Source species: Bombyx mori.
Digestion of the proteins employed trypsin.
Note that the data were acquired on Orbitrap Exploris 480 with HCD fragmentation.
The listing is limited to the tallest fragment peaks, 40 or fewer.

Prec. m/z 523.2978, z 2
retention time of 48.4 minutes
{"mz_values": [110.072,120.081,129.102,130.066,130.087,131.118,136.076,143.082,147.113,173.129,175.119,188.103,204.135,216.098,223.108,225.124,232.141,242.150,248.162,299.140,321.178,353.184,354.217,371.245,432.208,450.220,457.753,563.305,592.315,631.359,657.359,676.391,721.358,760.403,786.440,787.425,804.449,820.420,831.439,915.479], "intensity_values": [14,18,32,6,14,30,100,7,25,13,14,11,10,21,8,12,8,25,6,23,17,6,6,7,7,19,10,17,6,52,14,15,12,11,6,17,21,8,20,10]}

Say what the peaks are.
- 129.10: y1-H2O
- 130.09: y1-NH3
- 147.11: y1
- 225.12: b2-NH3
- 242.15: b2
- 321.18: y3
- 353.18: b3-NH3
- 432.21: y4-H2O
- 450.22: y4
- 457.75: y8-H2O++
- 563.31: y5
- 676.39: y6
- 786.44: y7-H2O
- 787.43: y7-NH3
- 804.45: y7
- 915.48: y8-NH3

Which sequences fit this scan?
{"LQQLIESSK": "confident, 99%"}

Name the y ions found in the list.
y1, y3, y4, y5, y6 and y7.

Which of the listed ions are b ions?
b2.

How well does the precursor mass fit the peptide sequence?
Compared with the calculated m/z (523.2980), the error amounts to -0.5 ppm.

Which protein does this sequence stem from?
Aldehyde dehydrogenase domain-containing protein (692988, A0A8R2M378), residues 357 to 365.